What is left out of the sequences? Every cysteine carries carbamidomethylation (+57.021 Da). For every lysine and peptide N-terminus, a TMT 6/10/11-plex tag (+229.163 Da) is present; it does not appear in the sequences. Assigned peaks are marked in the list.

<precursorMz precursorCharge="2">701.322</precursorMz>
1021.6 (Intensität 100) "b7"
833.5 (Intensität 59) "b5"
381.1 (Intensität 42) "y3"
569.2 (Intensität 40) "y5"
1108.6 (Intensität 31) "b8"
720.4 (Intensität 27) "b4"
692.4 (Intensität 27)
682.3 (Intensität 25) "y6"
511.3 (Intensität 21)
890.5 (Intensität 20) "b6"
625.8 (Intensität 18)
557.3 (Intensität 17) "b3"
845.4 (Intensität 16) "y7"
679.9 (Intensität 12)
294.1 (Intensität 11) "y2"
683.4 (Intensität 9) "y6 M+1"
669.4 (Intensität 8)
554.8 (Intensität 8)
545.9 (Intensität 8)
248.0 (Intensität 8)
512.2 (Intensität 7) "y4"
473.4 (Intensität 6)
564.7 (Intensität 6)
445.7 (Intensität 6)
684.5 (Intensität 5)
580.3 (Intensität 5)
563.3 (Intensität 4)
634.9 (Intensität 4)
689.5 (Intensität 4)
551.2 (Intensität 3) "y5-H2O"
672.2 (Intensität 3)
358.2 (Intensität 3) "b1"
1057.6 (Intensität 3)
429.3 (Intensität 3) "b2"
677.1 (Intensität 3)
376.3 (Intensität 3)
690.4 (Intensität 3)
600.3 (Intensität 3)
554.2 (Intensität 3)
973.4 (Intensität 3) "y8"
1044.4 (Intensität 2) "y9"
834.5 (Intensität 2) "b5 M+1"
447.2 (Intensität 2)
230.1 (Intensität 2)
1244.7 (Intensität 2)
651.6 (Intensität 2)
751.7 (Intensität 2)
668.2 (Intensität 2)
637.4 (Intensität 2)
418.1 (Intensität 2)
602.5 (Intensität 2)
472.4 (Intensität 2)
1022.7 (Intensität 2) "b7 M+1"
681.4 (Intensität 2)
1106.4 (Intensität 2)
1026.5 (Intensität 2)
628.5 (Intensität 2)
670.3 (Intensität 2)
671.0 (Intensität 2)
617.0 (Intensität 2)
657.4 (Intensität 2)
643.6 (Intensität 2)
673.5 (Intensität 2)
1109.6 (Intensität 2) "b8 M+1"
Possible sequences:
#1 QAQYLGMSCD: confident
Theoretical neutral mass: 1400.6267 Da
Matched intensity: 67%
Backbone bonds with an ion: 8 of 9
Taxon: Homo sapiens
Order not shown by the fragments: C9-D10

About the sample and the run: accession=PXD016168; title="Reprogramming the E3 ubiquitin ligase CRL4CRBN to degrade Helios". Sample origin: Homo sapiens. Experimental condition: run type: fraction series; strain: Jurkat; material: cells; health: T-cell acute lymphoblastic leukemia cell line; time: 4 hours; tmt channels: vehicle (DMSO) x3, ALV1 1 µM, ALV2 1 µM; fraction: 7. Protease: trypsin. The instrument was Orbitrap Fusion Lumos, and the fragmentation method was CID. Expect fragment mass errors of up to 0.5 m/z.